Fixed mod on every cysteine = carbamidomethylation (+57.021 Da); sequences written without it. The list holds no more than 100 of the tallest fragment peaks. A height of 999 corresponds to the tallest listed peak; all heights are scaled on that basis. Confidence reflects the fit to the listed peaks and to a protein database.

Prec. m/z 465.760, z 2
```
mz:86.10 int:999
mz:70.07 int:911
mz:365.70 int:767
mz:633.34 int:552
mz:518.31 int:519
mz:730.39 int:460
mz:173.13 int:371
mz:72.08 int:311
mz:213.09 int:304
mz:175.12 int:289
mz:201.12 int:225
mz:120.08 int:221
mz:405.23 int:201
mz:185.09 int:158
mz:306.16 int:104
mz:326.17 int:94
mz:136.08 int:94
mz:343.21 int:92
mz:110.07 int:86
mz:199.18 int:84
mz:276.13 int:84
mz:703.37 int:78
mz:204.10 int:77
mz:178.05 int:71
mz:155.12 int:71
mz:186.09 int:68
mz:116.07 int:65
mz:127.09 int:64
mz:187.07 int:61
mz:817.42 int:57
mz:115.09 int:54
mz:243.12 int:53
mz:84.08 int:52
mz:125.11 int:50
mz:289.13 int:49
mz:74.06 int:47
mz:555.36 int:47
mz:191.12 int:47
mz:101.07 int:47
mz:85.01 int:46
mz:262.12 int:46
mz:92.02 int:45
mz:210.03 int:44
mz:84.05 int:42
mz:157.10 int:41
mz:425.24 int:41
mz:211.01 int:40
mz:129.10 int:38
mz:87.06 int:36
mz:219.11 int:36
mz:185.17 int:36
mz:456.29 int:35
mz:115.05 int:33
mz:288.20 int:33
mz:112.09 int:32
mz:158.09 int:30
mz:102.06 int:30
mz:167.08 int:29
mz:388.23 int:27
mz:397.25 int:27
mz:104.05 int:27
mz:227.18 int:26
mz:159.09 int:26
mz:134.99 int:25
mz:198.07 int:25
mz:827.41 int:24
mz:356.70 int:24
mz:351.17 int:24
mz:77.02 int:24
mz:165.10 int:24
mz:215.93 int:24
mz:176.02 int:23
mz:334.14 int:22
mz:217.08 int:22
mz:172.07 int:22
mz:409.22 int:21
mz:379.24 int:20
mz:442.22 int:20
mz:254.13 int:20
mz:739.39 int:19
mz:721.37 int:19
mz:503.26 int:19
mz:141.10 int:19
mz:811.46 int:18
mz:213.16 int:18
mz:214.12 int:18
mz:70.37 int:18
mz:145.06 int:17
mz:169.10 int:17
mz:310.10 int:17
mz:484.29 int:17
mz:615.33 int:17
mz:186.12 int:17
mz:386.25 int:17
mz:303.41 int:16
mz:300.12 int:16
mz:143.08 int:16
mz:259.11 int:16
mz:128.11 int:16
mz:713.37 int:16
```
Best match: LSPDLVMR
Confidence in the match: very strong
PTMs: none; Chemical formula: C40H71N11O12S; Explained intensity: 70%; Bonds covered: 7 of 7; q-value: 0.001; Protein's organism: Candidatus Nitrospira; Observed mass: 929.505 Da
Ion assignments: {"immonium P": 70.07, "immonium V": 72.08, "immonium L/I": 86.10, "immonium M": 104.05, "immonium R-NH3": 112.09, "SP-CO internal": 157.10, "y1-NH3": 158.09, "SP-H2O internal": 167.08, "a2": 173.13, "y1": 175.12, "SP internal": 185.09, "LV-CO internal": 185.17, "b2": 201.12, "PD internal": 213.09, "LV internal": 213.16, "y2-NH3": 289.13, "SPD internal": 300.12, "y2": 306.16, "PDL internal": 326.17, "y6-H2O 2+": 356.70, "y6 2+": 365.70, "y3": 405.23, "y7 2+": 409.22, "PDLV internal": 425.24, "y4": 518.31, "y5-H2O": 615.33, "y5": 633.34, "y6-NH3": 713.37, "y6": 730.39, "y7": 817.42}

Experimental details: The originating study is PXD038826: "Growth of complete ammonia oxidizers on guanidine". The sample analysed here came from Candidatus Nitrospira inopinata. Digestion of the proteins employed trypsin. For these measurements the instrument was Q Exactive HF and fragmentation was done by HCD.